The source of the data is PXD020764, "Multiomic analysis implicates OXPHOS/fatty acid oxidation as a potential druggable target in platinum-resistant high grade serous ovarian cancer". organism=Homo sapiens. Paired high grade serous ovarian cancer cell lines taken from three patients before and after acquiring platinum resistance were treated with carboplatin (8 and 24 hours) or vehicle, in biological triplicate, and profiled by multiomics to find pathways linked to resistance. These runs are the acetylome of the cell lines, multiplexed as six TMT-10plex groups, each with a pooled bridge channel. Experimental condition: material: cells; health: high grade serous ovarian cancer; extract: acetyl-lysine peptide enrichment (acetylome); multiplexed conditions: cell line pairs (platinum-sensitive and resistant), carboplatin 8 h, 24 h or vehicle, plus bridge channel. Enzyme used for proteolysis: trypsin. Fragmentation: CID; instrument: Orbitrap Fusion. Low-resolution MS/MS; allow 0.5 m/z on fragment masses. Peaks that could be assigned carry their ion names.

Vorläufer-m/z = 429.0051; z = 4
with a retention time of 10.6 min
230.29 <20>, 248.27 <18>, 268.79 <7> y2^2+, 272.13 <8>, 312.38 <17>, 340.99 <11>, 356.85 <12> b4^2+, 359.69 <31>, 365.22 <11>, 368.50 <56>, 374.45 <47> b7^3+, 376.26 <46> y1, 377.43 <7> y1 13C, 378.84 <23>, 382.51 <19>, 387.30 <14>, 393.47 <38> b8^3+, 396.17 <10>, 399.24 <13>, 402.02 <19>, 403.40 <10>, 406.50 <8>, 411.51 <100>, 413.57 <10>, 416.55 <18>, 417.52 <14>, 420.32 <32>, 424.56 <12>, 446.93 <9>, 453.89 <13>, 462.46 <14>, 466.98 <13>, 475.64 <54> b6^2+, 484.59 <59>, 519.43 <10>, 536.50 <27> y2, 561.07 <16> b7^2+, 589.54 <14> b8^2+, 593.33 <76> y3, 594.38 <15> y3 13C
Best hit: (tmt)-RVVQHTK(ac)GC(cam)K(tmt) (confidence 95%)
Chemical formula: C68[13C]8H131N21[15N]2O19S
Calculated mass: 1711.9921 Da
Mass error: -0.5 ppm
Matched intensity: 38%
Backbone bonds with an ion: 5 of 9
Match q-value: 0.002
Residues the ladder does not order: R1-Q4, H5-T6